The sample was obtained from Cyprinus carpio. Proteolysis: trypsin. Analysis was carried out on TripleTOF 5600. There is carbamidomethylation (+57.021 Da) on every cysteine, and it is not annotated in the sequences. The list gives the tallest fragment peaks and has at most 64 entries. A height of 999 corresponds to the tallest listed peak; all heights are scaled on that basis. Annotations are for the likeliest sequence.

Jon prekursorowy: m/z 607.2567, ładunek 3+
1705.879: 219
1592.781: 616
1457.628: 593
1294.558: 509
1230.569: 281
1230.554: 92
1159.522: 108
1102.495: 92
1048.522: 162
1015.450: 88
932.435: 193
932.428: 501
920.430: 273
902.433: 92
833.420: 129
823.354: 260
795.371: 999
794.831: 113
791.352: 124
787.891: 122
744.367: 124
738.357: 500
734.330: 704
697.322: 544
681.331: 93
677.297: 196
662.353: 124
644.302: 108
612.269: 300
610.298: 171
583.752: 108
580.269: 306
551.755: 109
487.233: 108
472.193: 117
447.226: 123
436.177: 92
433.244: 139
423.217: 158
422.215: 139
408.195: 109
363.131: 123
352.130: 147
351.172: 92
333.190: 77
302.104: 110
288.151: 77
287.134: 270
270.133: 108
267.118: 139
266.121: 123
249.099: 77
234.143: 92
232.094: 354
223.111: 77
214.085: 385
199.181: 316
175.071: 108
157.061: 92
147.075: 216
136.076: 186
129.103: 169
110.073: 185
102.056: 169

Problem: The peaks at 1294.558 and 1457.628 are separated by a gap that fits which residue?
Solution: With a residue mass of 163.063, tyrosine (Y) matches the gap of 163.070.

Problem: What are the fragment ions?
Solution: 110.073 = imm. H, 136.076 = imm. Y, 147.075 = a2+, 157.061 = b2-H2O+, 175.071 = b2+, 214.085 = b3-H2O+, 232.094 = b3+, 333.190 = y3+, 363.131 = b4+, 551.755 = y12-CH4SO++, 580.269 = y13-CH4SO++, 583.752 = y12++, 610.298 = y6+, 612.269 = y13++, 681.331 = y7+, 738.357 = y8+, 791.352 = y17-CH4SO++, 794.831 = y16++, 795.371 = y9+, 823.354 = y17++, 932.435 = y10+, 1159.522 = y13-CH4SO+, 1230.569 = y14-CH4SO+, 1294.558 = y14+, 1457.628 = y15+

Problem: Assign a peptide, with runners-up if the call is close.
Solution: {"SSGMYAGSM[Oxidation]HGGAGGYGTR": "99%"}

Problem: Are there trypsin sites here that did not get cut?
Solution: Zero missed sites.

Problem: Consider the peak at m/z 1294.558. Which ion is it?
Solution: Peak m/z 1294.558 -> y14+: the last 14 residues (AGSMHGGAGGYGTR), charge 1+.

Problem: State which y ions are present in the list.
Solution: y3, y6, y7, y8, y9, y10, y12, y13, y14, y15, y16 and y17.